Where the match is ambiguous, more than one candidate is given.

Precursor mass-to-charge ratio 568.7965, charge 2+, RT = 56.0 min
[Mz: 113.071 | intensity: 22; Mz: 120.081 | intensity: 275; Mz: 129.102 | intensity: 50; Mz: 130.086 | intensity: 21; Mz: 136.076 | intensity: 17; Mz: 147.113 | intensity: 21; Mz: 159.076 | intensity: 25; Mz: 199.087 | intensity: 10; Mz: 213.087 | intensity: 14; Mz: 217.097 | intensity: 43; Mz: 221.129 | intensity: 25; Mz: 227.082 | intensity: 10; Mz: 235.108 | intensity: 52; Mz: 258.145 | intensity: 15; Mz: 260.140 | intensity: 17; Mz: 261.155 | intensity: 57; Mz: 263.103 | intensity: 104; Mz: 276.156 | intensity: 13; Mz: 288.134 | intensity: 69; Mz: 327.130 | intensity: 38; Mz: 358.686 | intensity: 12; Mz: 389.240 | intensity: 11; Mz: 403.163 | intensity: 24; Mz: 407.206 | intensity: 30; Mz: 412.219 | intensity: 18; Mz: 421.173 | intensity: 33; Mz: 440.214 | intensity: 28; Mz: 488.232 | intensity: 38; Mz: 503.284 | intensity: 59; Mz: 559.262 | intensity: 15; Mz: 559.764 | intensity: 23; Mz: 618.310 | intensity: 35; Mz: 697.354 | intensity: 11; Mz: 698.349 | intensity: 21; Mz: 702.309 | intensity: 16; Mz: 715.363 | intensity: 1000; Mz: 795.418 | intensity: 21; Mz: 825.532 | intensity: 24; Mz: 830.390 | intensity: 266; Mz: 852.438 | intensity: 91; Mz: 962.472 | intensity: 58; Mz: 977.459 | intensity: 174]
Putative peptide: GVQGPDWHLK
Est. probability: 0.90
Close rivals: none found
Modified residues: none
Matched intensity: 10%
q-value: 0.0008
Species: Homo sapiens
Measured neutral mass: 1135.578 Da
Residues the ladder does not order: G1-Q3, D6-L9
What each peak is: a(2) (129.102); y(1)-NH3 (130.086); y(1) (147.113); y(5) (698.349); y(6) (795.418); y(7) (852.438); y(8)-H2O (962.472)
Likely interfering peptide: GTFDPDNLEK, charge 2, m/z 568.27; its peaks: b(2) (159.076); y(2) (276.156); y(3) (389.240); b(4) (421.173); y(4) (503.284); y(5) (618.310); y(6) (715.363); y(7) (830.390); y(8) (977.459)

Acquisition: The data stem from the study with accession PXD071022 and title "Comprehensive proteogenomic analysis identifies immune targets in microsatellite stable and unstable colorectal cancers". The sample material stems from Homo sapiens. Recorded for this sample: material: primary tumor tissue (colon); clinical group: colorectal adenocarcinoma; extract: HLA class I peptides (W6/32 immunoprecipitation). No digest: the peptides were measured without adding a protease. The experiment used Orbitrap Ascend as its mass spectrometer.